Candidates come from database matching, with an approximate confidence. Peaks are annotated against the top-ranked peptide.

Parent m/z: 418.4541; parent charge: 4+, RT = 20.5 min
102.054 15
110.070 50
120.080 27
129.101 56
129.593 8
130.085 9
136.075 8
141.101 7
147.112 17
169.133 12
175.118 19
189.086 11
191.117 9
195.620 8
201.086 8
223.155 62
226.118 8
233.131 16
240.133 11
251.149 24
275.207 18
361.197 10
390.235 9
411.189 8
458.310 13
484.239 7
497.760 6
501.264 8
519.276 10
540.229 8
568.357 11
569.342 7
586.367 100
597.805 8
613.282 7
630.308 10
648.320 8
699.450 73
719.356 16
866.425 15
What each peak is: 147.112 (y1 +K) | 275.207 (y2 +K) | 390.235 (y3 +D) | 195.620 (y3 2+) | 519.276 (y4 +E) | 648.320 (y5 +E) | 719.356 (y6 +A) | 866.425 (y7 +F) | 497.760 (y8 2+ +K) | 597.805 (y10 2+ +AE) | 129.101 (y1-H2O) | 130.085 (y1-NH3) | 129.593 (y2-NH3 2+) | 501.264 (y4-H2O) | 630.308 (y5-H2O) | 484.239 (b5-CH4SO) | 613.282 (b6-CH4SO) | 233.131 (a2) | 102.054 (E immonium) | 120.080 (F immonium)
Hits: {"M(ox)ISEAEKFAEEDKK": 0.99}
Modified residues: oxidation on M1; Chemical formula: C71H115N17O27S; Monoisotopic mass: 1669.7869 Da; Precursor mass error: +0.2 ppm; Matched intensity: 38%; Backbone bonds with an ion: 9 of 13; Organism: Toxoplasma gondii

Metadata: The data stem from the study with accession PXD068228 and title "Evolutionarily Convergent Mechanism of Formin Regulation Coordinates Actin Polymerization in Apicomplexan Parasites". Sample origin: Toxoplasma gondii ME49. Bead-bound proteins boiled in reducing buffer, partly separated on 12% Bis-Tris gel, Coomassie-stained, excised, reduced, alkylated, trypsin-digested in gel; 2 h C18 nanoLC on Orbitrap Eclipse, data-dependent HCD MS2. Recorded for this sample: strain: ME49; extract: in-gel tryptic digest. The enzyme used for digestion was trypsin. Instrument of acquisition: Orbitrap Eclipse.